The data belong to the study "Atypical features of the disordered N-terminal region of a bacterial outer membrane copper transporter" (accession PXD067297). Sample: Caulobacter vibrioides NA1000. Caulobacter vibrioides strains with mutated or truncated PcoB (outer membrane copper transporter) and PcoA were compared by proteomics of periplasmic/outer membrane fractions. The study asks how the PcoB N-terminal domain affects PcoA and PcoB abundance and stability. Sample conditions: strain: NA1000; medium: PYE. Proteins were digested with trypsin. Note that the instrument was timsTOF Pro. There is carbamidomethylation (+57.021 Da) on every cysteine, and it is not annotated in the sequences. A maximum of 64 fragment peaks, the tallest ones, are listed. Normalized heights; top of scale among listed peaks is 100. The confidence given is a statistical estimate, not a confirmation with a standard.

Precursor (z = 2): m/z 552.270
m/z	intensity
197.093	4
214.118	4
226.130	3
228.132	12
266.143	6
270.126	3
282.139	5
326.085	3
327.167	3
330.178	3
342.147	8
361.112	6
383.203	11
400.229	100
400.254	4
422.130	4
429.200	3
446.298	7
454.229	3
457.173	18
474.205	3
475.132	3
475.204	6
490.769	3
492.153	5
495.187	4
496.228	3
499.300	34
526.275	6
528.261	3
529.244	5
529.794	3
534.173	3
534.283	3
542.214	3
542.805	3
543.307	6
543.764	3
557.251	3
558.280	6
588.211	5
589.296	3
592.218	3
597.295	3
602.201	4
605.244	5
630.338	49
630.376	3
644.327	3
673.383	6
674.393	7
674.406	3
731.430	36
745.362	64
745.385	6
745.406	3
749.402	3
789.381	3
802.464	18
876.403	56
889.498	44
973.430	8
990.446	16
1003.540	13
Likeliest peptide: LNMDMVPQR, 0.99
Calculated monoisotopic mass: 1102.5263 Da; Cleavages seen: 6 of 8; Source protein: Phosphoribosylformylglycinamidine synthase subunit PurL (purL, Q9A5F0); Species: Caulobacter vibrioides; Precursor neutral mass: 1102.525 Da
Ions assigned:
* 228.132 = b2
* 342.147 = b3-NH3
* 383.203 = y3-NH3
* 400.229 = y3
* 457.173 = b4-NH3
* 474.205 = b4
* 499.300 = y4
* 543.764 = precursor-NH3 2+
* 588.211 = b5-NH3
* 605.244 = b5
* 630.338 = y5
* 745.362 = y6
* 876.403 = y7
* 973.430 = y8-NH3
* 990.446 = y8